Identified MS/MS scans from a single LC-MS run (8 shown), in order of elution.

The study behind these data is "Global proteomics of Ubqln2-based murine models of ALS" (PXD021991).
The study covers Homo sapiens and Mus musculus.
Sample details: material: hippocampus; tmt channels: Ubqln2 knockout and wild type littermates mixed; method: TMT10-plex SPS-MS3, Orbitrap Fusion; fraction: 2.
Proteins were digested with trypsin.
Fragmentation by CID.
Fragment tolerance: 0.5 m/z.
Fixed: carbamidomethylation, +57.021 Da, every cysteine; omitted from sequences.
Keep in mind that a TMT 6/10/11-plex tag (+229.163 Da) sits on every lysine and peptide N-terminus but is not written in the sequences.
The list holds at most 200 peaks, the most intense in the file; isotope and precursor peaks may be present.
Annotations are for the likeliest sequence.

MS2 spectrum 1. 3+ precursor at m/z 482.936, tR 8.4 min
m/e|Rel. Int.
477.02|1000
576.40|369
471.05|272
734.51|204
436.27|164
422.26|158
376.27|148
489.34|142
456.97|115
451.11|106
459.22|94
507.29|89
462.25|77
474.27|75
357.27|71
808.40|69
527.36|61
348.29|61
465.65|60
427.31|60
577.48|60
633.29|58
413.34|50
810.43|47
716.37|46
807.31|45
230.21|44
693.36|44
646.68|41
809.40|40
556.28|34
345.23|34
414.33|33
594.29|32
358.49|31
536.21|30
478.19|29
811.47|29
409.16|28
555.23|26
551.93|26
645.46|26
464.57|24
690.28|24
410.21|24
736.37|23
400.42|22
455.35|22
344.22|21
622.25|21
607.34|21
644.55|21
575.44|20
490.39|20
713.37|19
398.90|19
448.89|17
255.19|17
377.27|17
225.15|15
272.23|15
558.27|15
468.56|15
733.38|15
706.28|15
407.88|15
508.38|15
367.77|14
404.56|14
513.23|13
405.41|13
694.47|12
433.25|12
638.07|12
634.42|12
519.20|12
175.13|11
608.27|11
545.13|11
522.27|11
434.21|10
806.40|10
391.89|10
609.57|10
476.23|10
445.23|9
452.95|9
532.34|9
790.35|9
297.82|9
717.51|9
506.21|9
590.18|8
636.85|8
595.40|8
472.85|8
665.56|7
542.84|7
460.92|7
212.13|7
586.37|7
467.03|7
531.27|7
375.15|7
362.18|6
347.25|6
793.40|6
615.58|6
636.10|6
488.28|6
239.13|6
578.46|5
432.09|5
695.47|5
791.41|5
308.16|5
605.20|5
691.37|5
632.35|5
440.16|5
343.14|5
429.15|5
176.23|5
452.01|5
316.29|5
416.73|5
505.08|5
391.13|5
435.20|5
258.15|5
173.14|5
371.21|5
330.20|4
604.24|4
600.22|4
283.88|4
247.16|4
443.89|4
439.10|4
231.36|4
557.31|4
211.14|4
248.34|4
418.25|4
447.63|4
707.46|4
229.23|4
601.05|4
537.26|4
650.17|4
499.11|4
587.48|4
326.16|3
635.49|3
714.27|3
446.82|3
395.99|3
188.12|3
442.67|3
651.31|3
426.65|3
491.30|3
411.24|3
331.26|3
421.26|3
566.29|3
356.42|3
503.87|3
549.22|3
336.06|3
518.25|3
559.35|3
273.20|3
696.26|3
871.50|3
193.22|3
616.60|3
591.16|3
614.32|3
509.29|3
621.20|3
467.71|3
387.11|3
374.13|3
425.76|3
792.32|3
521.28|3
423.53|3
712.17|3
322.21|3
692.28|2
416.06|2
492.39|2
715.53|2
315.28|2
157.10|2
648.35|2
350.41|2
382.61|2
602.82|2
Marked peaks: 345.23 b1+; 357.27 y4++; 376.27 y1+; 377.27 y1+ isotope; 436.27 b6++; 471.05 b7-H2O++ or b7-NH3++; 477.02 prec-H2O+++; 489.34 y2+; 490.39 y2+ isotope; 551.93 y8++; 576.40 y3+; 577.48 y3+ isotope; 633.29 b4+; 634.42 b4+ isotope; 716.37 b5-H2O+; 717.51 b5-H2O+ isotope; 734.51 b5+
Likeliest peptide: DSSNTHSLK (99%)
Monoisotopic mass: 1445.7880 Da; Observed mass: 1445.786 Da

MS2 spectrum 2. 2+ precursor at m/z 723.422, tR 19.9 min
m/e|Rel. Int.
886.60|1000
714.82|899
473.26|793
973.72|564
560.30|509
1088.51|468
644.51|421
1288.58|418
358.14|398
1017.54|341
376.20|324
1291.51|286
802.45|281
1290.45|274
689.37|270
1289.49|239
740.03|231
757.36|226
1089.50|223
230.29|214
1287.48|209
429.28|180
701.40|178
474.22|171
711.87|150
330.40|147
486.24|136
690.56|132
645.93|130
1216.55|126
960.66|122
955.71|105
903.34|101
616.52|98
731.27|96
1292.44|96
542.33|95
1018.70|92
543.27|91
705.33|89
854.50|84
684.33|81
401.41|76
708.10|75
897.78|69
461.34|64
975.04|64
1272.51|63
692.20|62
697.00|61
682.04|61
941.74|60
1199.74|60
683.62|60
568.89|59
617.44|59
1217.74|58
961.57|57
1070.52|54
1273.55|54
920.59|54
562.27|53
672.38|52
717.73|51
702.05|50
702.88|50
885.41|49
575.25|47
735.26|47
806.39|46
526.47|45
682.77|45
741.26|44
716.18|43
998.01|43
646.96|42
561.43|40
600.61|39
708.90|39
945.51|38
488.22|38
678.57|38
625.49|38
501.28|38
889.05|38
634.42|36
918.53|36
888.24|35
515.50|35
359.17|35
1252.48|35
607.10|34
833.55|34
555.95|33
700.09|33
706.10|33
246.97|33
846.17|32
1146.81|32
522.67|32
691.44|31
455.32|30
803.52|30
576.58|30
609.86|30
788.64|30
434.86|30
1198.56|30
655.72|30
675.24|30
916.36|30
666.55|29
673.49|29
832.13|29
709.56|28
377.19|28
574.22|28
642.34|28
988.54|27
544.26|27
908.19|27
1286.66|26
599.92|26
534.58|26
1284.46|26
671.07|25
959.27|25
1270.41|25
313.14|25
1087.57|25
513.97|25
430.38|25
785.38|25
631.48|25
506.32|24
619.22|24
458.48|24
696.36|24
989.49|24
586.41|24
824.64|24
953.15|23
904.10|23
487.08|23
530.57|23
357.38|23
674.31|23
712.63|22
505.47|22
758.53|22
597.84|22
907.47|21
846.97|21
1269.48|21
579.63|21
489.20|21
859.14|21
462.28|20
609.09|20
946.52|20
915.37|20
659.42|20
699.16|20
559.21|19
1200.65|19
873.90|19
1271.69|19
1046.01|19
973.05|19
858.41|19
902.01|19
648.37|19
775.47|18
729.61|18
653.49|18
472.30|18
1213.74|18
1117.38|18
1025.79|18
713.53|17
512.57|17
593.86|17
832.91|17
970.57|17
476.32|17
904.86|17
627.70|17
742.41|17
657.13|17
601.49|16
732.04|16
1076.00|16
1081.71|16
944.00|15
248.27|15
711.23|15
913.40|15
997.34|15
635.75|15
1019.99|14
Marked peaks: 358.14 b1+; 376.20 y1+; 377.19 y1+ isotope; 429.28 b2+; 430.38 b2+ isotope; 455.32 y2-H2O+; 473.26 y2+; 474.22 y2+ isotope; 486.24 b3+; 487.08 b3+ isotope; 542.33 y3-H2O+; 560.30 y3+; 561.43 y3+ isotope; 644.51 b5+; 672.38 y4-NH3+; 673.49 y4-NH3+ isotope; 689.37 y4+; 690.56 y4+ isotope; 714.82 prec-H2O++; 757.36 b6+; 758.53 b6+ isotope; 785.38 y5-NH3+; 802.45 y5+; 803.52 y5+ isotope; 960.66 y7+; 961.57 y7+ isotope; 1017.54 y8+; 1018.70 y8+ isotope; 1088.51 y9+; 1089.50 y9+ isotope
Likeliest peptide: QAGGTIESPK (99%)
Monoisotopic mass: 1444.8291 Da; Organism: Mus musculus; Observed mass: 1444.829 Da

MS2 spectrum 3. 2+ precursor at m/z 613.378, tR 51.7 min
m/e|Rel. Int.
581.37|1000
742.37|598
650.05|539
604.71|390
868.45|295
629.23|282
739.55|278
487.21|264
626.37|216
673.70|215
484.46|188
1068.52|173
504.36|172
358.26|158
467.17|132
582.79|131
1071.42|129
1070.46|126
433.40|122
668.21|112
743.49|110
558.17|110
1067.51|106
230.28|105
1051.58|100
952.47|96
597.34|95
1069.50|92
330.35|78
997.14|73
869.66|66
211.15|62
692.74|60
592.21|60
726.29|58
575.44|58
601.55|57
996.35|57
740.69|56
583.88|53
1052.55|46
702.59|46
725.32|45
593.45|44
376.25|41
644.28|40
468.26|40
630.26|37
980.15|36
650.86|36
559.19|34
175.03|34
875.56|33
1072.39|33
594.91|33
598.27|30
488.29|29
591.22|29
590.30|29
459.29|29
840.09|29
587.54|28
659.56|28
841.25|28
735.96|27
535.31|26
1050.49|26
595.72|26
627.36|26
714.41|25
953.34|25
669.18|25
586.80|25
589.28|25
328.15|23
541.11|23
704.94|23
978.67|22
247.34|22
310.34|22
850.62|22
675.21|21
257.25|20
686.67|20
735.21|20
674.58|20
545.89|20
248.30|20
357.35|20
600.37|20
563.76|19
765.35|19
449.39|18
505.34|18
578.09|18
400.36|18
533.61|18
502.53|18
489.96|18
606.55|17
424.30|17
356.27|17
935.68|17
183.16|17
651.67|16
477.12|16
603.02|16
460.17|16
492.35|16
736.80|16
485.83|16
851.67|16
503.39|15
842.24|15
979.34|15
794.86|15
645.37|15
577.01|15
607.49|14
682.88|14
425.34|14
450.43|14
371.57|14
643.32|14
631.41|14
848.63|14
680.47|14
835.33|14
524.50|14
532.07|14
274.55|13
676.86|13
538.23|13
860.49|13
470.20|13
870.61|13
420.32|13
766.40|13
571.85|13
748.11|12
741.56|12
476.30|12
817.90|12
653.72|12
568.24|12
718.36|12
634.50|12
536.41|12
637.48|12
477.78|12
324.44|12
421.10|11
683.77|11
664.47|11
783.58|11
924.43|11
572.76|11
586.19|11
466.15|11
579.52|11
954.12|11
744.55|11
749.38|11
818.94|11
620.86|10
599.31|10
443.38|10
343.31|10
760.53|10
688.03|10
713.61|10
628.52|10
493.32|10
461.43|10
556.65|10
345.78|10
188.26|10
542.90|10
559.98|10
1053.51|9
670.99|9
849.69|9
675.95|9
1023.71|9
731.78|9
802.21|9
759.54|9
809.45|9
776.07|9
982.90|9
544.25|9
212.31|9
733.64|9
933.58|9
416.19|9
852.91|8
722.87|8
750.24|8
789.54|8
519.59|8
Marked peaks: 175.03 y1+; 358.26 b1+; 459.29 a2+; 467.17 y4-NH3+; 468.26 y4-NH3+ isotope; 484.46 y4+; 487.21 b2+; 488.29 b2+ isotope; 541.11 b3-NH3+; 558.17 b3+; 559.19 b3+ isotope; 597.34 y5+; 598.27 y5+ isotope; 604.71 prec-H2O++; 629.23 b4+; 630.26 b4+ isotope; 668.21 y6+; 669.18 y6+ isotope; 725.32 b5-NH3+; 739.55 y7+; 740.69 y7+ isotope; 742.37 b5+; 743.49 b5+ isotope; 868.45 y8+; 952.47 b7+; 953.34 b7+ isotope; 1051.58 b8+; 1052.55 b8+ isotope
Likeliest peptide: QEAAIPLVR (99%)
Monoisotopic mass: 1224.7393 Da; Organism: Mus musculus; Observed mass: 1224.741 Da

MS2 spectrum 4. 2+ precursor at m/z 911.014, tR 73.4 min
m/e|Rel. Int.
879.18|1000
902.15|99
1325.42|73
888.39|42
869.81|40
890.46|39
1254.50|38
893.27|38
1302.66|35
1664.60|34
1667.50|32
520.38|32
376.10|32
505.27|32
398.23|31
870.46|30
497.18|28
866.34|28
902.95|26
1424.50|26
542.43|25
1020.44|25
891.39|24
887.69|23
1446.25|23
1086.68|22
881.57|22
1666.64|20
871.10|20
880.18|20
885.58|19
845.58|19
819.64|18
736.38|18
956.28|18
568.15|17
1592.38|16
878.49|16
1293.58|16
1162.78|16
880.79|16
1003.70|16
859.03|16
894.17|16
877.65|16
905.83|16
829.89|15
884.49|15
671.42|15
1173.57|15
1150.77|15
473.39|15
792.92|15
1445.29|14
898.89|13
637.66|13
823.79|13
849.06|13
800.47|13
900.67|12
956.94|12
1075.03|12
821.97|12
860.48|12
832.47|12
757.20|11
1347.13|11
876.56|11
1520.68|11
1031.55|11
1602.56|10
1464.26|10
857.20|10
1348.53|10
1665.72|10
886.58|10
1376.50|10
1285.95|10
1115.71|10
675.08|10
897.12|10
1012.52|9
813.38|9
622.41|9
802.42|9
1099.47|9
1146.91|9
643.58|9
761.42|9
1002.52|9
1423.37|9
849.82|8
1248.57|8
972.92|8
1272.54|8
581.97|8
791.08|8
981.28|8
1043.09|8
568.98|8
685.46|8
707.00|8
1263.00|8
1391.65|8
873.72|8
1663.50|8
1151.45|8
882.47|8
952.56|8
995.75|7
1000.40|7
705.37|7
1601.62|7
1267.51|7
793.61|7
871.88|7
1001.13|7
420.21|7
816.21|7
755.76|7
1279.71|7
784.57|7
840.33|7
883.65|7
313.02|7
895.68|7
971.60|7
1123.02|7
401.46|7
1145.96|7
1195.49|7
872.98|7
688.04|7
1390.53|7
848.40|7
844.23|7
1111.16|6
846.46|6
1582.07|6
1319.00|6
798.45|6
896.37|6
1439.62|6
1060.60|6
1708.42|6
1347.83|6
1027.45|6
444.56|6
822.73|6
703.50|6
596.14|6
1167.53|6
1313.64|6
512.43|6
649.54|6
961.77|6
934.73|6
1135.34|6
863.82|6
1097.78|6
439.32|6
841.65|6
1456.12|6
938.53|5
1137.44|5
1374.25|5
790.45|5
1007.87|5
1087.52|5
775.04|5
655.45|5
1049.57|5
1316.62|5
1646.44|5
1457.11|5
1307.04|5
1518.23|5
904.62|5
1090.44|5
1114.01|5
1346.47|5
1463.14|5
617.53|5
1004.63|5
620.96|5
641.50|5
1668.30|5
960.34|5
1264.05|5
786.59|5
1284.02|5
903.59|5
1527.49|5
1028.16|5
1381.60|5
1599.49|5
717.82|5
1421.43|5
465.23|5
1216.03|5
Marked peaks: 376.10 y1+; 505.27 y2+; 542.43 b3+; 890.46 y6+; 891.39 y6+ isotope; 902.15 prec-H2O++
Likeliest peptide: ALQEM[+15.9949]LANTVEK (90%)
Monoisotopic mass: 1820.0119 Da; Observed mass: 1820.013 Da

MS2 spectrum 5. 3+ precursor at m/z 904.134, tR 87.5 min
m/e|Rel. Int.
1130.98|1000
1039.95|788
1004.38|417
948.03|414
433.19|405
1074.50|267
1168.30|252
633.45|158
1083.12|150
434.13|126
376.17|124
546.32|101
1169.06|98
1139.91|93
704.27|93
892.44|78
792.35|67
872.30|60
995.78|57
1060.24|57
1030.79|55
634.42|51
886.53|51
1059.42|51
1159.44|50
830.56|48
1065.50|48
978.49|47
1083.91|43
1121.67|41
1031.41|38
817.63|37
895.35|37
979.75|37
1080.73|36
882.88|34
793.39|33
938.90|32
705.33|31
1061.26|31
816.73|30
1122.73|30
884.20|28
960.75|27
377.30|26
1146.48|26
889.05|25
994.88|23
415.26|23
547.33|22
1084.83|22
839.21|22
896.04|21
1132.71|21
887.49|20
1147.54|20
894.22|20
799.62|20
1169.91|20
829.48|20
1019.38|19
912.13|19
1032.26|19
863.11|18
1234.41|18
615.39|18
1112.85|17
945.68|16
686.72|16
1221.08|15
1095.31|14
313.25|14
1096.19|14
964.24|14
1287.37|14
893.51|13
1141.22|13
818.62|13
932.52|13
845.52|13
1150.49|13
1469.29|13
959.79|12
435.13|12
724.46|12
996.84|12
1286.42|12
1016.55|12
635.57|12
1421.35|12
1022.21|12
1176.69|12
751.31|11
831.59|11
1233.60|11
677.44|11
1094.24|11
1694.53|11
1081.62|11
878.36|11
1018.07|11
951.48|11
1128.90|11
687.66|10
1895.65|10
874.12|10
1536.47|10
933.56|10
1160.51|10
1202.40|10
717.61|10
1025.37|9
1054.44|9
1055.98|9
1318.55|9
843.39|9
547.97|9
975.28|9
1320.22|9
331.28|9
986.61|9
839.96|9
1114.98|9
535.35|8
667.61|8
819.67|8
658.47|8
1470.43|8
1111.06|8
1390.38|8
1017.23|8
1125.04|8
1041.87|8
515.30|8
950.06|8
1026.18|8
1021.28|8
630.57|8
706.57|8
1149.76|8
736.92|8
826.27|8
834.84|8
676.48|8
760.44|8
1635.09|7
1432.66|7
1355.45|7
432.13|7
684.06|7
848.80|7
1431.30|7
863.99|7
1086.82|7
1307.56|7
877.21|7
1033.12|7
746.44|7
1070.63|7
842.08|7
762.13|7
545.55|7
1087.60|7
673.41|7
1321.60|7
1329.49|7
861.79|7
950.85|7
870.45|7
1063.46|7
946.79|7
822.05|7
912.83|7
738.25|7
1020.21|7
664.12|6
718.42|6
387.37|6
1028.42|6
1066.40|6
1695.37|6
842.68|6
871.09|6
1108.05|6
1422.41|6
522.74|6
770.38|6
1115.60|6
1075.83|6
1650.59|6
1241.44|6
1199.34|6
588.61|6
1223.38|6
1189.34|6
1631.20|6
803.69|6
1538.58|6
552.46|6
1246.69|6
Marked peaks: 376.17 y1+; 377.30 y1+ isotope; 415.26 y2-H2O+; 433.19 y2+; 434.13 y2+ isotope; 546.32 y3+; 547.33 y3+ isotope; 633.45 y4+; 634.42 y4+ isotope; 704.27 y5+; 705.33 y5+ isotope; 792.35 b6+; 793.39 b6+ isotope; 882.88 y16++; 994.88 b19-H2O++; 1004.38 b19++; 1031.41 a9+; 1039.95 b20++; 1059.42 b9+; 1083.12 b21++; 1130.98 b22-H2O++; 1139.91 b22++; 1146.48 b10+; 1147.54 b10+ isotope; 1168.30 b23++
Likeliest peptide: TSGSDDPGLSSSTDSAQALASLGK (90%)
Monoisotopic mass: 2709.3710 Da; Organism: Mus musculus; Observed mass: 2709.380 Da

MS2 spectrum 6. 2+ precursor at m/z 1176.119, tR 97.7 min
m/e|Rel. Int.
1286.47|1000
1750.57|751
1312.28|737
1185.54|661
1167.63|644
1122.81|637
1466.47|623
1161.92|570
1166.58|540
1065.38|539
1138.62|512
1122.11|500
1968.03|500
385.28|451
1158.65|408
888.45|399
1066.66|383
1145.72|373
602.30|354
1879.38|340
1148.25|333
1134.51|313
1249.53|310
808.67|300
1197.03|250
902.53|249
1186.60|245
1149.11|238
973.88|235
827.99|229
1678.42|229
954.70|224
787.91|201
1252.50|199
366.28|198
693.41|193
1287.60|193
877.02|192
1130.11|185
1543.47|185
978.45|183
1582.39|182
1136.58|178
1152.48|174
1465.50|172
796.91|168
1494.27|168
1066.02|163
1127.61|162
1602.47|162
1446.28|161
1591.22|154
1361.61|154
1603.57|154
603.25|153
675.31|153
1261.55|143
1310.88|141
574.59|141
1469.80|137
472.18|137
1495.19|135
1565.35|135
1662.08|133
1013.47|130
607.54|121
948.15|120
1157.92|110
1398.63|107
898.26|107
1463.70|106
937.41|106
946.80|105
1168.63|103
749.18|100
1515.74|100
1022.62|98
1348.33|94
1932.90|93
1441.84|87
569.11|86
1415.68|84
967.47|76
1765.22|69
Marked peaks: 385.28 y3+; 602.30 b4+; 603.25 b4+ isotope; 749.18 b5+; 888.45 y8+; 937.41 b7+; 967.47 y18-NH3++; 1065.38 b8+; 1138.62 a9+; 1166.58 b9+; 1185.54 y11+; 1186.60 y11+ isotope; 1286.47 y12+; 1287.60 y12+ isotope; 1463.70 b12+; 1515.74 y14+; 1765.22 b15+; 1932.90 y18-NH3+
Likeliest peptide: ATAEFSTQTPSLTLSSDIPR (99%)
Monoisotopic mass: 2350.2219 Da; Organism: Mus musculus; Observed mass: 2350.223 Da

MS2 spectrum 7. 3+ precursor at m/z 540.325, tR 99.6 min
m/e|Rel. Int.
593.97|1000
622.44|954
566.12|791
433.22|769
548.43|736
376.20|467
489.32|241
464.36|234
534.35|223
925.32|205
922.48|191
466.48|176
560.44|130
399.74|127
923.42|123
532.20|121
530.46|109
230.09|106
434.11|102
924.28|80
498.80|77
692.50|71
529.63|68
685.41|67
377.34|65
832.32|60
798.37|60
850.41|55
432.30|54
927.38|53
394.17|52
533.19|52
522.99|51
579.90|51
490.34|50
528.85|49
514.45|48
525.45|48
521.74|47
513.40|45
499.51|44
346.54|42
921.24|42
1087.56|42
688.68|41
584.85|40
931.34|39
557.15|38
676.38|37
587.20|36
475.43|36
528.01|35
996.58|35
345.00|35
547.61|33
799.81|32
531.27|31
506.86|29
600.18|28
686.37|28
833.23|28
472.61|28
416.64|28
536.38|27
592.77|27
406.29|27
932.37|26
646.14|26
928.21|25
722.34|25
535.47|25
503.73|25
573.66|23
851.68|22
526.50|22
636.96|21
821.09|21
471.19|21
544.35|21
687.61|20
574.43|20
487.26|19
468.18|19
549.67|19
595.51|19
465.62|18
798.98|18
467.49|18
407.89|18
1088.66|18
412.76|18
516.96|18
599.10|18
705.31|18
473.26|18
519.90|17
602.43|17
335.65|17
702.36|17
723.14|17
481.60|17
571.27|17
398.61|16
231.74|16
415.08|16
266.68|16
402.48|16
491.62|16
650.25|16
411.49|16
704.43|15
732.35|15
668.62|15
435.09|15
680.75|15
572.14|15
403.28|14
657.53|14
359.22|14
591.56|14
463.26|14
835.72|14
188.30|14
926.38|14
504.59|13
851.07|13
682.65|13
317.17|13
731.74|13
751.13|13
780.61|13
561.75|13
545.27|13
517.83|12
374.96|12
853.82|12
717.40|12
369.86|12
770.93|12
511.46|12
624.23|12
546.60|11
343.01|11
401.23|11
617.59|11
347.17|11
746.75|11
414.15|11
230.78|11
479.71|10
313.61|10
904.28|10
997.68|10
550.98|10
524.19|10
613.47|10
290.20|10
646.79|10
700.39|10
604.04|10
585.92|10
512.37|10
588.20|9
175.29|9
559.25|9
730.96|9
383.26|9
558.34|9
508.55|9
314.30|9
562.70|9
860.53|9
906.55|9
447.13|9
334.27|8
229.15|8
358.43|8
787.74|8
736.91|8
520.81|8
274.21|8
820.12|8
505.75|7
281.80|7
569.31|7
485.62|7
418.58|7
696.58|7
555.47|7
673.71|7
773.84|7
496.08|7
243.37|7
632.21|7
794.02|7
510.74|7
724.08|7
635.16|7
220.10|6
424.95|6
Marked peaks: 376.20 y1+; 377.34 y1+ isotope; 466.48 b6++; 489.32 y2+; 490.34 y2+ isotope; 530.46 b7++; 534.35 prec-H2O+++; 560.44 y3+; 566.12 b8++; 622.44 b9++; 832.32 b5+; 833.23 b5+ isotope; 931.34 b6+; 932.37 b6+ isotope
Likeliest peptide: SESIWVQALK (90%)
Monoisotopic mass: 1617.9496 Da; Observed mass: 1617.953 Da

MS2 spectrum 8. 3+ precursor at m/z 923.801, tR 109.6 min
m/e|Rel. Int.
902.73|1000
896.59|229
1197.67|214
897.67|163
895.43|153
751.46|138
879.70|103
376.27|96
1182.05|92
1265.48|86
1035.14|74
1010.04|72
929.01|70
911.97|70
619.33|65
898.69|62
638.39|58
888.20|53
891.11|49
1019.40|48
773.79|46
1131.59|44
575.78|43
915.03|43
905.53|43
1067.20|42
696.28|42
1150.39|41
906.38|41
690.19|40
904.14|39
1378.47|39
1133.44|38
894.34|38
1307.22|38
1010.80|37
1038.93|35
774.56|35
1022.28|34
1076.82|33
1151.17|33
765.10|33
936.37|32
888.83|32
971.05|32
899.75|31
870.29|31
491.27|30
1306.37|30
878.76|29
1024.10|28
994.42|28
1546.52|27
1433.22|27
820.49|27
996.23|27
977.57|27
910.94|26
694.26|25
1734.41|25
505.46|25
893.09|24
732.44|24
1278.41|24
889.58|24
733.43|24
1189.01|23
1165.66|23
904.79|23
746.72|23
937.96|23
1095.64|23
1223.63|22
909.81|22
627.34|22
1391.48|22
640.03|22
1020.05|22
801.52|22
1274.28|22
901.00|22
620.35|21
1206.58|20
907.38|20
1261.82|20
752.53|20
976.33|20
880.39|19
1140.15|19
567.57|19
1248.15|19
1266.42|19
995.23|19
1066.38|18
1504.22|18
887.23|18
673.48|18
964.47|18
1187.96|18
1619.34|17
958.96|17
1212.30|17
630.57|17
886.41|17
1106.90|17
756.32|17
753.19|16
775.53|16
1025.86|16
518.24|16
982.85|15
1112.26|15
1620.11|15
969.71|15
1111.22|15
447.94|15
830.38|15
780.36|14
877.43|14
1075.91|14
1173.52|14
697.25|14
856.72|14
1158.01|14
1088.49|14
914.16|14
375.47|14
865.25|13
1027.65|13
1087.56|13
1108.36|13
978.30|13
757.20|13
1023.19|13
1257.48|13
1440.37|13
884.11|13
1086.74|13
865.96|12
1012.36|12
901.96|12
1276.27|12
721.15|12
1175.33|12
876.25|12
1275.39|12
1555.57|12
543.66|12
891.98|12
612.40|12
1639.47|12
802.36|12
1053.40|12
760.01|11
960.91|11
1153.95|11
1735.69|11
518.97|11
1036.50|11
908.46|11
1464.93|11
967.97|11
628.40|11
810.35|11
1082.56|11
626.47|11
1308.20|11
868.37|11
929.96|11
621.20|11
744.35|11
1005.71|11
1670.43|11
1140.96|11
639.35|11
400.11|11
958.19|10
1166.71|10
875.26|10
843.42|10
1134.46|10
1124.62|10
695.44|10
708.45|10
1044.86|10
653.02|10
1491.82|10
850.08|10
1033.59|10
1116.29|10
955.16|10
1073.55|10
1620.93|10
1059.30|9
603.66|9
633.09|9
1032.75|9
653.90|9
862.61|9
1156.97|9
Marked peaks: 376.27 y1+; 619.33 y3+; 620.35 y3+ isotope; 627.34 b3+; 628.40 b3+ isotope; 732.44 y4+; 879.70 b13-H2O++; 895.43 y5+; 977.57 y6-NH3+; 994.42 y6+; 995.23 y6+ isotope; 1095.64 y7+; 1133.44 b7+; 1134.46 b7+ isotope; 1197.67 b18++; 1223.63 y8+
Likeliest peptide: YAYEYDVDGQLQTVYLNEK (90%)
Monoisotopic mass: 2768.3951 Da; Observed mass: 2768.381 Da